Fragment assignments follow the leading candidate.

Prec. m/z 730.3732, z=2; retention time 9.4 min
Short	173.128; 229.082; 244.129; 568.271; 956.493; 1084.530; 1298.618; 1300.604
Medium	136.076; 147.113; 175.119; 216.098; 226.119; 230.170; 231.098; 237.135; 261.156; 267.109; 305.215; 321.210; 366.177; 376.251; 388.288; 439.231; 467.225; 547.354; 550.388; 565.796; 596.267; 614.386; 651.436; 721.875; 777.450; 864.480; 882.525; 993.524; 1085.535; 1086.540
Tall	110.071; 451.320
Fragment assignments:
- 451.320: y1 +K[+304.2071]
- 614.386: y2 +Y
- 777.450: y3 +Y
- 864.480: y4 +S
- 993.524: y5 +E
- 565.796: y6(2+) +H
- 231.098: b2 +TE
- 467.225: b4 +VH
- 596.267: b5 +E
- 439.231: a4
- 568.271: a5
- 237.135: internal-VH
- 267.109: internal-HE
- 366.177: internal-EVH
- 110.071: imm H
- 136.076: imm Y
- 305.215: intact tag
Matches: {"TEVHESYYK[+304.2071]": "99%"}
Mods: a TMTpro tag on K9
Elemental formula: C60[13C]7H99N13[15N]2O21
Monoisotopic mass: 1458.7315 Da
Precursor error: +0.2 ppm
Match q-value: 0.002
Stretches of unproven order: T1-E2

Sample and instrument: The sample originates from Mus musculus. Sample conditions: extract: streptavidin-enriched biotinylated proteins; fraction: fraction 2. The sample was digested using trypsin. Fragmented using HCD.